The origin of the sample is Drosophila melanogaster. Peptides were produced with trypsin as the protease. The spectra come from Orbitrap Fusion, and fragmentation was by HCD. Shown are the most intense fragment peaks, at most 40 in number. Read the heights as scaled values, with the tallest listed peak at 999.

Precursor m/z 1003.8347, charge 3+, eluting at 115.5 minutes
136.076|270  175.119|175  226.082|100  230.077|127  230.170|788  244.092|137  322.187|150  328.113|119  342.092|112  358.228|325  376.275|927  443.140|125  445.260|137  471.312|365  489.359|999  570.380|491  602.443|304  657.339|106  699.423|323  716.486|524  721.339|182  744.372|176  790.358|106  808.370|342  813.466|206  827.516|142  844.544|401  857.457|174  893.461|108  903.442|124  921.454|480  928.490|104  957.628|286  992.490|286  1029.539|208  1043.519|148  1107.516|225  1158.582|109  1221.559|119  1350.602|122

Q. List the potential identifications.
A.
1. (+229.16)-SQM(+15.99)ESIADNEEDDETLLQNILK(+229.16): 99%

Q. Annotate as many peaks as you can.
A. [(226.082, "internal NE-H2O"), (230.077, "internal DN"), (230.170, "cleaved tag"), (244.092, "internal NE"), (376.275, "y1"), (445.260, "b2"), (489.359, "y2"), (602.443, "y3"), (657.339, "b4-CH4SO"), (716.486, "y4"), (721.339, "b4"), (744.372, "b5-CH4SO"), (790.358, "b5-H2O"), (808.370, "b5"), (827.516, "y5-NH3"), (844.544, "y5"), (857.457, "b6-CH4SO"), (893.461, "a6"), (903.442, "b6-H2O"), (921.454, "b6"), (928.490, "b7-CH4SO"), (957.628, "y6"), (992.490, "b7"), (1043.519, "b8-CH4SO"), (1107.516, "b8"), (1221.559, "b9"), (1350.602, "b10")]

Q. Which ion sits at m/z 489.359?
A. The ion at m/z 489.359 is y2, corresponding to the last 2 residues (LK), charge 1+.

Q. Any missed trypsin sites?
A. No, none.

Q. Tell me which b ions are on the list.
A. b2, b4, b5, b6, b7, b8, b9 and b10.

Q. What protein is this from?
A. IP09819p (Dmel\CG15602, Q4QQ70), residues 235 to 256.